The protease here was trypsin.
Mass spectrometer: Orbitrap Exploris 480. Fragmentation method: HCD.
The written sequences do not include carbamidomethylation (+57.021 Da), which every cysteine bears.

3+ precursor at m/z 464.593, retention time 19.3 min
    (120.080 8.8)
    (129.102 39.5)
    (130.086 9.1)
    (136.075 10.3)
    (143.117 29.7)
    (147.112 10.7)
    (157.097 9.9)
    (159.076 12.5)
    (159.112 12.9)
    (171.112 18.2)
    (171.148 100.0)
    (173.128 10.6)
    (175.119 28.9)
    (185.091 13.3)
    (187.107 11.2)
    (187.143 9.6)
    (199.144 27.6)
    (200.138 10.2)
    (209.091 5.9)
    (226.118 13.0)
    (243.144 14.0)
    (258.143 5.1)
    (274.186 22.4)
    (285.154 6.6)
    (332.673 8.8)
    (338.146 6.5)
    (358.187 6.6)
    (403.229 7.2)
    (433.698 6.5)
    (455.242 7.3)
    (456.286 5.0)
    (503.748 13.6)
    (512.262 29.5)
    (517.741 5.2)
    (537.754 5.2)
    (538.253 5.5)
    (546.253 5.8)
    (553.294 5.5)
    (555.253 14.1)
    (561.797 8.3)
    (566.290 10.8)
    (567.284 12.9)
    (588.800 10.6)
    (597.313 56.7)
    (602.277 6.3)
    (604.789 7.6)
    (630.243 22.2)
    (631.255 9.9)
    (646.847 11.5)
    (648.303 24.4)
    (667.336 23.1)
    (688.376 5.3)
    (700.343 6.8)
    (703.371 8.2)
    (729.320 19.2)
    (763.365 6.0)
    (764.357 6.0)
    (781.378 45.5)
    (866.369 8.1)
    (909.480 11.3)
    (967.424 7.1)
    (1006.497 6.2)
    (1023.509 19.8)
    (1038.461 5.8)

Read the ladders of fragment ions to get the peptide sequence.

The precursor at m/z 464.593 with charge 3+ has a neutral mass of 1390.757 Da.

From a start of water plus a proton (19.018), the y ions read from the C-terminal end:
y1 175.119: +156.101 = R
y2 274.186: +99.067 = V
y3 403.229: +129.043 = E
y4 566.290: +163.061 = Y
y5 667.336: +101.046 = T
y6 781.378: +114.042 = N
y7 909.480: +128.102 = K
y8 1023.509: +114.029 = N
MH+ exceeds the last y ion by 368.26, corresponding to a gap of unknown composition

These steps get as far as [gap 368.26]NKNTYEVR, leaving the gaps open.

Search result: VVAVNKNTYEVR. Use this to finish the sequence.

368.26 = VVAV (calculated 368.242)
Total: 1390.757 Da calculated, 1390.757 Da from the precursor.

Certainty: secure
Marked peaks: a2 = 171.148, y10²⁺ = 597.313, y6 = 781.378, VA-CO internal = 143.117, y8²⁺ = 512.262, y1 = 175.119, b2 = 199.144, y5 = 667.336, y2 = 274.186, y8 = 1023.509, VA internal = 171.112, NK internal = 243.144, y8-NH3²⁺ = 503.748, y11²⁺ = 646.847, y7 = 909.480, y4 = 566.290, y10-NH3²⁺ = 588.800, immonium Y = 136.075, y9²⁺ = 561.797, y7²⁺ = 455.242, y3 = 403.229, AVN internal = 285.154, y8-NH3 = 1006.497, y6-H2O = 763.365, y6-NH3 = 764.357